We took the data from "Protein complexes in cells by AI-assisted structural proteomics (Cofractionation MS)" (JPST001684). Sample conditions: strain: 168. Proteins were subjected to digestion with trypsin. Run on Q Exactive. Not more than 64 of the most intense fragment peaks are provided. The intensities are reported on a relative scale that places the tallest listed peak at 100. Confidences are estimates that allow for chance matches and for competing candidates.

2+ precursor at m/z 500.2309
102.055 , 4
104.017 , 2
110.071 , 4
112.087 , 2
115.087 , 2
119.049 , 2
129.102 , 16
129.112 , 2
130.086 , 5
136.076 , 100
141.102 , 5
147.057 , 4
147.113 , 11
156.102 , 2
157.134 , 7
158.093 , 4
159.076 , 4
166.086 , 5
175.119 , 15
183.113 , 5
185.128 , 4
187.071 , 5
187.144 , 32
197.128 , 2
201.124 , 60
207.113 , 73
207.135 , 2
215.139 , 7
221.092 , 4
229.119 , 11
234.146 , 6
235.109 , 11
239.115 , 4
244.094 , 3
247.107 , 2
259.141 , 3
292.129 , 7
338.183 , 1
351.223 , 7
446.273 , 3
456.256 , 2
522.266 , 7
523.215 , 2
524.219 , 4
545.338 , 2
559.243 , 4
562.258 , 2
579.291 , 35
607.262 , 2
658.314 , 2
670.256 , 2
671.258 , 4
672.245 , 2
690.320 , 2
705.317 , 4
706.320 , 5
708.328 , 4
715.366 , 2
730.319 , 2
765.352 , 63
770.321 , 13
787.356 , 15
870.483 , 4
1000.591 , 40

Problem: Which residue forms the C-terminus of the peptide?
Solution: Arginine, i.e. R.

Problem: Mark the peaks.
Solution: {"E immonium": 102.055, "R-NH3 immonium": 112.087, "R immonium": 129.112, "Y immonium": 136.076, "y(1)-NH3": 158.093, "int(GE-CO)": 159.076, "y(1)": 175.119, "int(GE)": 187.071, "a(2)": 207.113, "int(YG)": 221.092, "b(2)": 235.109, "int(GEG)": 244.094, "b(3)": 292.129, "y(2)": 338.183, "y(4)": 522.266, "y(5)-NH3": 562.258, "y(5)": 579.291, "y(6)-H2O": 690.320, "y(6)": 708.328, "y(7)": 765.352}

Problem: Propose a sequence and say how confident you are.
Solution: AYGEGPSYR (near certain, 99%)

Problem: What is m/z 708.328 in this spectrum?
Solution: The ion observed at m/z 708.328 is y(6). It represents the last 6 residues (EGPSYR), charge 1+.